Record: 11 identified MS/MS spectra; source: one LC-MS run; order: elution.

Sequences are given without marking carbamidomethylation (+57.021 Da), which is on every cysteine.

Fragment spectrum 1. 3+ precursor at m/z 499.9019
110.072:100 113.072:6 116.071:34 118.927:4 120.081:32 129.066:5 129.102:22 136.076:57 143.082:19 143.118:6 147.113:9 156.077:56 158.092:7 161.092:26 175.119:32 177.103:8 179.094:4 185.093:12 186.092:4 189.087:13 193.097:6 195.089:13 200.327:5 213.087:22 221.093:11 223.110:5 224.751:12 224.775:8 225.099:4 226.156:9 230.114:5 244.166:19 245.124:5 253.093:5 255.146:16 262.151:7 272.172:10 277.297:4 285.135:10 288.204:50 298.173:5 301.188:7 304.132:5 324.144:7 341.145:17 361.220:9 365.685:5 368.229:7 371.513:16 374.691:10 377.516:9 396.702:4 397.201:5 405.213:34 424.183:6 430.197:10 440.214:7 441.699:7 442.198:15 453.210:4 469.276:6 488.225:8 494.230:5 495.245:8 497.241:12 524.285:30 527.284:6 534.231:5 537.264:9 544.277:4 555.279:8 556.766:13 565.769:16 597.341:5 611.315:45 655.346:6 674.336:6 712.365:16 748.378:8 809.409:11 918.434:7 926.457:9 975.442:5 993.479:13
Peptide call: YGFHGTSHSYVSR [99%]
Modifications: none
Calculated mass: 1496.6797 Da
Mass error: +2.8 ppm
Explained intensity: 38%
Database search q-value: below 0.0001
Ions assigned: 110.072 is H immonium; 120.081 is F immonium; 136.076 is Y immonium; 158.092 is y1-NH3+; 175.119 is y1+; 193.097 is a2+; 221.093 is b2+; 245.124 is y2-NH3+; 262.151 is y2+; 361.220 is y3+; 365.685 is y6-H2O++; 374.691 is y6++; 377.516 is y10+++; 494.230 is parent-NH3+++; 497.241 is y9++; 524.285 is y4+; 556.766 is y10-H2O++; 565.769 is y10++; 611.315 is y5+; 748.378 is y6+; 993.479 is y9+

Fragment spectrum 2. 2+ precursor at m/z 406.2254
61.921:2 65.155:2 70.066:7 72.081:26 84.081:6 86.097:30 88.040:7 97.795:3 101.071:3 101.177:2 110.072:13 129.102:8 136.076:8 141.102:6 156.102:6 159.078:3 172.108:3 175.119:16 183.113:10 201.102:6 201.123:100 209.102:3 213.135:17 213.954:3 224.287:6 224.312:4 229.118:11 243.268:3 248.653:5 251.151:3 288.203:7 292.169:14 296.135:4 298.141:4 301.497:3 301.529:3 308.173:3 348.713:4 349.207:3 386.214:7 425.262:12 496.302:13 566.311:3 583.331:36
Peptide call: DLSAHLR [99%]
Modifications: none
Calculated mass: 810.4348 Da
Mass error: +1.8 ppm
Explained intensity: 65%
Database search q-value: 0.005
Ions assigned: 86.097 is L/I immonium; 88.040 is a1+; 110.072 is H immonium; 159.078 is int. SA; 175.119 is y1+; 201.123 is a2+; 209.102 is int. AH; 229.118 is b2+; 248.653 is y4++; 251.151 is int. HL; 288.203 is y2+; 292.169 is y5++; 296.135 is int. SAH; 298.141 is b3-H2O+; 348.713 is y6++; 425.262 is y3+; 496.302 is y4+; 583.331 is y5+

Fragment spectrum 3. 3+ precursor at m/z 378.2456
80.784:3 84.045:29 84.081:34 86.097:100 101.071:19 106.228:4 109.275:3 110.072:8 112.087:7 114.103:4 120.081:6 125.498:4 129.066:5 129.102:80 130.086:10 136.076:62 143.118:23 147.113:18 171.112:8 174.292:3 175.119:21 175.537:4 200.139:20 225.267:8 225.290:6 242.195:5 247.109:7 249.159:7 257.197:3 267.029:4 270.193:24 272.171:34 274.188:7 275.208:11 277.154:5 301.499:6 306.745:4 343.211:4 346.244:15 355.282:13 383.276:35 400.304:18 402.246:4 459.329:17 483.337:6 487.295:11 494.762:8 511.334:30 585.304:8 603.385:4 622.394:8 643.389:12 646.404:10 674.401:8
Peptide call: RLLQYLAKK [99%]
Modifications: none
Calculated mass: 1131.7128 Da
Mass error: +1.9 ppm
Explained intensity: 71%
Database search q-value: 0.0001
Protein match: Small ribosomal subunit protein uS15 (rpsO, A0ABY6ICN3)
Residues: 65-73
Protein's organism: Streptomyces peucetius
Ions assigned: 84.045 is Q-NH3 immonium; 84.081 is K-NH3 immonium; 86.097 is L/I immonium; 101.071 is Q immonium; 112.087 is R-NH3 immonium; 129.102 is y1-H2O+; 130.086 is y1-NH3+; 136.076 is Y immonium; 147.113 is y1+; 200.139 is int. AK; 242.195 is a2+; 249.159 is int. YL-CO; 257.197 is y2-H2O+; 270.193 is b2+; 275.208 is y2+; 277.154 is int. YL; 346.244 is y3+; 355.282 is a3+; 383.276 is b3+; 459.329 is y4+; 483.337 is a4+; 511.334 is b4+; 622.394 is y5+; 646.404 is a5+; 674.401 is b5+

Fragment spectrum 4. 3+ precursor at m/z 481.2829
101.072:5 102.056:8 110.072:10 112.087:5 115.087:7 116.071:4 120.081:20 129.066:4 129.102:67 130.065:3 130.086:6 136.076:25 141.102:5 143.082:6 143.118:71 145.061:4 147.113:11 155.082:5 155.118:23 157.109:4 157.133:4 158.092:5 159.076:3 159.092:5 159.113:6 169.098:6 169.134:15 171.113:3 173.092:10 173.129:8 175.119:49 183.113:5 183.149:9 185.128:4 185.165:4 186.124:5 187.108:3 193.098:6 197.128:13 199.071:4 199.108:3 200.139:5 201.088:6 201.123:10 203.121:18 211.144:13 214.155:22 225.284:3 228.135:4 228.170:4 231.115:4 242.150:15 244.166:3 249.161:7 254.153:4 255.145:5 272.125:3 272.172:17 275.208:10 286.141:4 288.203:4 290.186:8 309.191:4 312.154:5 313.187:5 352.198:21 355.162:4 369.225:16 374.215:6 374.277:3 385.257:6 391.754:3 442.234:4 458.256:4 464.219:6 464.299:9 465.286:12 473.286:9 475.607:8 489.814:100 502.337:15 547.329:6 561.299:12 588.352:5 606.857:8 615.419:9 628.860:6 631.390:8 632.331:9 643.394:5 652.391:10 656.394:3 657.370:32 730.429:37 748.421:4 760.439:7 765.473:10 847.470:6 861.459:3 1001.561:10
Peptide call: KGYDPVLGARPLR [99%]
Modifications: none
Calculated mass: 1440.8201 Da
Mass error: +4.7 ppm
Explained intensity: 30%
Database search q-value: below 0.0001
Protein match: ATP-dependent Clp protease ATP-binding subunit (OGH68_20580, A0ABY6ICN5)
Residues: 759-771
Protein's organism: Streptomyces peucetius
Ions assigned: 112.087 is R-NH3 immonium; 136.076 is Y immonium; 157.109 is y1-H2O+; 158.092 is y1-NH3+; 169.098 is b2-NH3+; 175.119 is y1+; 186.124 is b2+; 242.150 is int. LGA; 288.203 is y2+; 312.154 is int. DPV; 385.257 is y3+; 391.754 is y7++; 442.234 is b9-H2O++; 464.219 is b4+; 475.607 is parent-NH3+++; 489.814 is y9++; 547.329 is y10++; 628.860 is y11++; 652.391 is y6-NH3+; 657.370 is y12++; 765.473 is y7-NH3+

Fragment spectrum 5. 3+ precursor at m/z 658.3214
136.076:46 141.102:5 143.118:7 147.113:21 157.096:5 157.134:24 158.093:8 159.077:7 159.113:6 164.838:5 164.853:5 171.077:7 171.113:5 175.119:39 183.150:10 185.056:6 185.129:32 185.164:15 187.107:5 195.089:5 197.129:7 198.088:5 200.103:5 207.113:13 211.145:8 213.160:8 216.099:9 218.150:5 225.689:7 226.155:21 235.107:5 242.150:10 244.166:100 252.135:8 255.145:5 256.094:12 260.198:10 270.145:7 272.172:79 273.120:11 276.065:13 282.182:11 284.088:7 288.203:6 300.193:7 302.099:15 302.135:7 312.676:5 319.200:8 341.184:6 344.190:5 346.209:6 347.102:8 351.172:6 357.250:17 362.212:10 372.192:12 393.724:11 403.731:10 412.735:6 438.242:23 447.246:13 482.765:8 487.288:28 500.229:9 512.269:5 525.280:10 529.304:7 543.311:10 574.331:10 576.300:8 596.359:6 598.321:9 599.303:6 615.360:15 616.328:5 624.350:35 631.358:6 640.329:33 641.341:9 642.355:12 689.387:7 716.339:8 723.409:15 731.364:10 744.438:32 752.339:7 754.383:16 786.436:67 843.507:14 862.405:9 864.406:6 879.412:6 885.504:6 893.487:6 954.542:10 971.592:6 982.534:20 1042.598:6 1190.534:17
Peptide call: LAAYAGHVGGDVMDEPATAK [90%]
Modifications: none
Calculated mass: 1971.9360 Da
Mass error: +3.2 ppm
Explained intensity: 17%
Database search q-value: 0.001
Ions assigned: 136.076 is Y immonium; 147.113 is y1+; 157.134 is a2+; 185.129 is b2+; 187.107 is y4-NH3++; 218.150 is y2+; 319.200 is y3+; 487.288 is y5+; 598.321 is y6-H2O+; 599.303 is y6-NH3+; 616.328 is y6+; 731.364 is y7+; 862.405 is y8+; 1190.534 is y12+

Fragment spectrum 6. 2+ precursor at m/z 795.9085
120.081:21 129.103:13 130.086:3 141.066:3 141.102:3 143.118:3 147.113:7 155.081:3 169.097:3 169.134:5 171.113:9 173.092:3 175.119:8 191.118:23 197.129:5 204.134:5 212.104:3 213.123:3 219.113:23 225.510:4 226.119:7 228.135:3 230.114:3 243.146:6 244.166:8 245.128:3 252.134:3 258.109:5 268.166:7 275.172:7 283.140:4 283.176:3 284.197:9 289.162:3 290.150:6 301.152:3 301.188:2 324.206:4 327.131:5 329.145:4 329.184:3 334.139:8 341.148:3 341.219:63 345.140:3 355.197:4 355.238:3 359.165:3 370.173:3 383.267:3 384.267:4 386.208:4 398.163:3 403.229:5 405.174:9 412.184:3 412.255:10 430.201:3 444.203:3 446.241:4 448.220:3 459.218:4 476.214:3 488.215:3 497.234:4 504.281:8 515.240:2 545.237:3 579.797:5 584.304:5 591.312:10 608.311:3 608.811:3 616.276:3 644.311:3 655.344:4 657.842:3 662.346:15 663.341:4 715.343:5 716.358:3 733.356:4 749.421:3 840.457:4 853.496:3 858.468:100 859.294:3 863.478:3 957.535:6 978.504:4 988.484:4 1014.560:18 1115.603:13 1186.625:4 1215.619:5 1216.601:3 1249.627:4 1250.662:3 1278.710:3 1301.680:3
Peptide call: AFADATGVPVASTQAGK [99%]
Modifications: none
Calculated mass: 1589.8049 Da
Mass error: -1.6 ppm
Explained intensity: 59%
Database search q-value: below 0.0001
Ions assigned: 120.081 is F immonium; 129.103 is y1-H2O+; 130.086 is y1-NH3+; 143.118 is int. VA-CO; 147.113 is y1+; 155.081 is int. AT-H2O; 169.134 is int. VP-CO; 171.113 is int. VA; 173.092 is int. AT; 191.118 is a2+; 197.129 is int. VP; 204.134 is y2+; 212.104 is int. TQ-H2O; 219.113 is b2+; 230.114 is int. TQ; 258.109 is int. ADA; 268.166 is int. PVA; 275.172 is y3+; 283.140 is int. TQA-H2O; 290.150 is b3+; 301.152 is int. TQA; 329.184 is int. ATGV; 334.139 is int. FAD; 345.140 is int. DATG; 355.197 is int. TGVP; 386.208 is y4-NH3+; 403.229 is y4+; 405.174 is b4+; 448.220 is a5+; 476.214 is b5+; 504.281 is y5+; 584.304 is int. PVASTQ; 591.312 is y6+; 616.276 is b7-H2O+; 662.346 is y7+; 715.343 is b8-H2O+; 733.356 is b8+; 840.457 is y9-H2O+; 858.468 is y9+; 957.535 is y10+; 1014.560 is y11+; 1115.603 is y12+; 1186.625 is y13+; 1301.680 is y14+

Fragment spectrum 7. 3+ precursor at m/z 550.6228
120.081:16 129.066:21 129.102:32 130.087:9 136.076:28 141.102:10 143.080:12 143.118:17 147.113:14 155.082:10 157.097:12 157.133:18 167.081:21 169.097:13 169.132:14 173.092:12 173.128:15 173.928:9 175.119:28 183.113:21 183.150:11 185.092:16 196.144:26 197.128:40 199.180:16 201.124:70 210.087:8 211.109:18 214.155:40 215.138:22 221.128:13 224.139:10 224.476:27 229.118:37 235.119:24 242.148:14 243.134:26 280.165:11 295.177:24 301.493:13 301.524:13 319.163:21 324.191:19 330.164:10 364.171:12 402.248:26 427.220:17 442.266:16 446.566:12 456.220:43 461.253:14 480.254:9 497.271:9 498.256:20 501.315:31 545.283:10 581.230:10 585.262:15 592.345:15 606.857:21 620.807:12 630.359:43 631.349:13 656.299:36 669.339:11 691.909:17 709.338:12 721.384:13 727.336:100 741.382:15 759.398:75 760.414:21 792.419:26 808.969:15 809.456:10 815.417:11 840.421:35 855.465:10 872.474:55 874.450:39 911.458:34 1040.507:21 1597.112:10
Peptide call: QIAPSLEAIAAEHGDK [99%]
Modifications: none
Calculated mass: 1648.8420 Da
Mass error: +2.7 ppm
Explained intensity: 33%
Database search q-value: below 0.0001
Protein match: Thioredoxin (trxA, A0ABY6I993)
Residues: 38-53
Protein's organism: Streptomyces peucetius
Ions assigned: 129.102 is y1-H2O+; 130.087 is y1-NH3+; 147.113 is y1+; 214.155 is a2+; 224.139 is b2-H2O+; 242.148 is b2+; 295.177 is b3-H2O+; 319.163 is y3+; 330.164 is int. SLE; 364.171 is y7++; 427.220 is int. PSLE; 456.220 is y4+; 497.271 is b5+; 498.256 is int. PSLEA; 585.262 is y5+; 592.345 is b6-H2O+; 620.807 is y12++; 656.299 is y6+; 669.339 is y13++; 721.384 is b7-H2O+; 727.336 is y7+; 792.419 is b8-H2O+; 840.421 is y8+; 911.458 is y9+; 1040.507 is y10+
Further peaks fit a co-eluting peptide: EVIEEVLNR (2+, m/z 550.80): 175.119 is y1+; 229.118 is b2+; 402.248 is y3+; 501.315 is y4+; 630.359 is y5+; 759.398 is y6+

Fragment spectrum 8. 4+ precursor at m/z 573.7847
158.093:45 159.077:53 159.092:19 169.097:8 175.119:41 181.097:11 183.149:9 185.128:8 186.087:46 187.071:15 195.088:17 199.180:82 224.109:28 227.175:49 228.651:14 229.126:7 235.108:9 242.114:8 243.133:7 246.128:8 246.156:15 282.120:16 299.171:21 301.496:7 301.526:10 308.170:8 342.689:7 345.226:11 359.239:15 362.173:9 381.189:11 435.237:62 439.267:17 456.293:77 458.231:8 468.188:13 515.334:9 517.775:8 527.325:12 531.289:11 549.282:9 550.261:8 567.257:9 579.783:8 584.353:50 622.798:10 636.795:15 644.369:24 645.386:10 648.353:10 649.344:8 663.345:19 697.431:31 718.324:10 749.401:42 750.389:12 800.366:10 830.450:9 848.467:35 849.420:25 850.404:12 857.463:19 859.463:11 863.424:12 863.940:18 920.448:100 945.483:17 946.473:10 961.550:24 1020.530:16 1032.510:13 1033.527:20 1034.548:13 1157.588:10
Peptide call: DASGHVGFGHGIHYCLGAPLAR [99%]
Modifications: only the fixed ones
Calculated mass: 2291.1018 Da
Mass error: +3.4 ppm
Explained intensity: 36%
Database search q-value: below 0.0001
Ions assigned: 158.093 is y1-NH3+; 159.077 is a2+; 175.119 is y1+; 187.071 is b2+; 228.651 is y4++; 229.126 is y2-NH3+; 246.156 is y2+; 282.120 is int. SGH; 308.170 is int. HGI; 359.239 is y3+; 381.189 is int. SGHV; 439.267 is y4-NH3+; 456.293 is y4+; 468.188 is b5+; 527.325 is y5+; 567.257 is b6+; 584.353 is y6+; 636.795 is b13++; 697.431 is y7+; 718.324 is b14++; 857.463 is y8+; 863.424 is y16++; 1020.530 is y9+; 1157.588 is y10+
Further peaks fit a co-eluting peptide: ILAGELDPYR (2+, m/z 573.81): 227.175 is b2+; 435.237 is y3+; 550.261 is y4+; 663.345 is y5+; 920.448 is y8+; 1033.527 is y9+

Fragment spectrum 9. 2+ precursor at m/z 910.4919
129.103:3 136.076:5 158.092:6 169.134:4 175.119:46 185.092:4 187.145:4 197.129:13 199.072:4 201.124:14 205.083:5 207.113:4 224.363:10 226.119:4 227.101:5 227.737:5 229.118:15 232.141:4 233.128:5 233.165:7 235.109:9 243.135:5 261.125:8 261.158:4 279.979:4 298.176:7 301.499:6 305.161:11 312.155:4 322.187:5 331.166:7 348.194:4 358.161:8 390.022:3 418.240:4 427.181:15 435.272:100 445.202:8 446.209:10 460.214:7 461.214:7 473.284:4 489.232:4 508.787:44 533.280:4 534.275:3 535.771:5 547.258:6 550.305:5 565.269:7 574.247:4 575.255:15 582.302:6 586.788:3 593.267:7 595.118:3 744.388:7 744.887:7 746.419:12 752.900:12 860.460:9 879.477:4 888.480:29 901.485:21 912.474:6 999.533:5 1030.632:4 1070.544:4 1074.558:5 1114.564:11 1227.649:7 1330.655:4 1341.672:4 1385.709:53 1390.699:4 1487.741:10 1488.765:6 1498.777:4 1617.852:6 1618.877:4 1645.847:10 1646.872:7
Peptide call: LTTPYIDRNPVDLFR [99%]
Modifications: none
Calculated mass: 1818.9628 Da
Mass error: +3.5 ppm
Explained intensity: 62%
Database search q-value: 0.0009
Protein match: FxSxx-COOH system tetratricopeptide repeat protein (fxsT, A0ABY6I2X8)
Residues: 434-448
Protein's organism: Streptomyces peucetius
Ions assigned: 136.076 is Y immonium; 158.092 is y1-NH3+; 175.119 is y1+; 187.145 is a2+; 197.129 is b2-H2O+; 201.124 is int. ID-CO; 229.118 is int. ID; 233.128 is int. PY-CO; 233.165 is int. LF-CO; 261.125 is int. PY; 261.158 is int. LF; 298.176 is b3-H2O+; 305.161 is y2-NH3+; 312.155 is int. PVD; 322.187 is y2+; 418.240 is y3-NH3+; 435.272 is y3+; 489.232 is int. PYID; 508.787 is y8++; 533.280 is y4-NH3+; 550.305 is y4+; 744.388 is y12-NH3++; 744.887 is y12-NH3++ isotope; 746.419 is y6+; 752.900 is y12++; 860.460 is y7+; 901.485 is parent-H2O++; 999.533 is y8-NH3+; 1074.558 is b9+; 1114.564 is y9-NH3+; 1227.649 is y10-NH3+; 1385.709 is b12+; 1390.699 is y11-NH3+; 1498.777 is b13+; 1645.847 is b14+

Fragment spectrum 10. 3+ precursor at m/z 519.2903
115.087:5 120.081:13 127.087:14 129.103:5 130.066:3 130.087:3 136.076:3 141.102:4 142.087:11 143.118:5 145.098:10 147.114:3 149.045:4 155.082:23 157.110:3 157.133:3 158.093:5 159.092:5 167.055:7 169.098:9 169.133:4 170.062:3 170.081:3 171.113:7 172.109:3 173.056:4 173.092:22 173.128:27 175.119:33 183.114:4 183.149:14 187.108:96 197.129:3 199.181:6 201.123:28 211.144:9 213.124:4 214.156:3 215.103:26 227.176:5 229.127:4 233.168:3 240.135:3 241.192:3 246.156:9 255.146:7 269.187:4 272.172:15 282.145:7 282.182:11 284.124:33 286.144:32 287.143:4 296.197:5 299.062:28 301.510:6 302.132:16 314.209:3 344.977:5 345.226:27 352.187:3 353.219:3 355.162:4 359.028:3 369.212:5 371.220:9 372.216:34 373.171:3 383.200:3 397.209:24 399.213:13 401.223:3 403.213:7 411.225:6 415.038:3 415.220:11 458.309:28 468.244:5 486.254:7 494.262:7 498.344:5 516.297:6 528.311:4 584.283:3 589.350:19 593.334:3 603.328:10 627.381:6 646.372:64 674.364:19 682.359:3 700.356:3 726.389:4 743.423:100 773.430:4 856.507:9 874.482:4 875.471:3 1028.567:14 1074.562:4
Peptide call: TAVPIAETVASLMPR [99%]
Modifications: none
Calculated mass: 1554.8440 Da
Mass error: +3.3 ppm
Explained intensity: 16%
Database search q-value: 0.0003
Ions assigned: 145.098 is a2+; 155.082 is b2-H2O+; 157.110 is y1-H2O+; 158.093 is y1-NH3+; 173.092 is b2+; 175.119 is y1+; 255.146 is y2-NH3+; 272.172 is y2+; 369.212 is b4+; 403.213 is y3+; 516.297 is y4+; 603.328 is y5+; 674.364 is y6+; 773.430 is y7+; 874.482 is y8+; 1074.562 is y10+

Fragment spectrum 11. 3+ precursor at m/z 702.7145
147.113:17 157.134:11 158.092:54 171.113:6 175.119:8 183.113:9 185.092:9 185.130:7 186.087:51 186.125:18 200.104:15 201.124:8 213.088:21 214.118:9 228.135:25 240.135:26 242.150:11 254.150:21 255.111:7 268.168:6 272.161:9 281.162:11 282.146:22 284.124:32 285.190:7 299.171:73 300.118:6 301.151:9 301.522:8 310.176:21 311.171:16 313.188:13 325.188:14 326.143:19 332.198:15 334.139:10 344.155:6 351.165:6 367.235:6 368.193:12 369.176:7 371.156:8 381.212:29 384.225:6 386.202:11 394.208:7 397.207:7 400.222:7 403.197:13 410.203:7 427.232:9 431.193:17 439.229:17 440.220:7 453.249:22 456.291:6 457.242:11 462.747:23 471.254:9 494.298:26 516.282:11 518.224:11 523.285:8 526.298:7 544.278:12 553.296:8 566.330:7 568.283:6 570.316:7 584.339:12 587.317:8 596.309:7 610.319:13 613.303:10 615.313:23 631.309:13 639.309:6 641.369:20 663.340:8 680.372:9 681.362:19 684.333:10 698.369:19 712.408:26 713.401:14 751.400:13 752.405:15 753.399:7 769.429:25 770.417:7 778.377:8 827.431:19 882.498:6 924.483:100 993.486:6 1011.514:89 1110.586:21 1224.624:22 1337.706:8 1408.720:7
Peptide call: NALSALGAALNVSPDAFLAYK [99%]
Modifications: none
Calculated mass: 2105.1157 Da
Mass error: +2.8 ppm
Explained intensity: 73%
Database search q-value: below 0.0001
Protein match: DsbA family protein (OGH68_09010, A0ABY6I3Q1)
Residues: 149-169
Protein's organism: Streptomyces peucetius
Ions assigned: 147.113 is y1+; 157.134 is int. AL-CO; 158.092 is a2+; 171.113 is int. LG; 183.113 is int. LS-H2O; 185.092 is int. SP; 185.130 is int. AL; 186.087 is b2+; 186.125 is int. NV-CO; 200.104 is int. GAA; 201.124 is int. LS; 213.088 is int. PD; 214.118 is int. NV; 228.135 is int. LN; 242.150 is int. ALG; 254.150 is int. ALS-H2O; 272.161 is int. ALS; 281.162 is b3-H2O+; 282.146 is b3-NH3+; 284.124 is int. PDA; 299.171 is b3+; 300.118 is int. SPD; 301.151 is int. NVS; 310.176 is y2+; 313.188 is int. ALGA; 332.198 is int. AFL; 334.139 is int. DAF; 368.193 is b4-H2O+; 369.176 is b4-NH3+; 371.156 is int. SPDA; 381.212 is y3+; 386.202 is b4+; 431.193 is int. PDAF; 439.229 is b5-H2O+; 440.220 is b5-NH3+; 457.242 is b5+; 462.747 is y8++; 494.298 is y4+; 544.278 is int. PDAFL; 553.296 is b6-NH3+; 570.316 is b6+; 610.319 is b7-NH3+; 615.313 is int. PDAFLA; 641.369 is y5+; 680.372 is b8-H2O+; 681.362 is b8-NH3+; 712.408 is y6+; 751.400 is b9-H2O+; 752.405 is b9-NH3+; 769.429 is b9+; 827.431 is y7+; 882.498 is b10+; 924.483 is y8+; 1011.514 is y9+; 1110.586 is y10+; 1224.624 is y11+; 1337.706 is y12+

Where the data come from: The biological material was derived from Streptomyces peucetius subsp. caesius. The industrial Streptomyces peucetius strain G001 was engineered with aclarubicin and rhodomycin pathway genes and a dnrS deletion to produce N,N-dimethylated anthracyclines. Label-free quantitative proteomics of the engineered strain MAG304, grown in E1 medium and harvested after 2, 3 or 4 days, was used to check whether the P450 DoxA is abundant enough. The peptides result from digestion with trypsin. For these measurements the instrument was Q Exactive HF and fragmentation was done by HCD.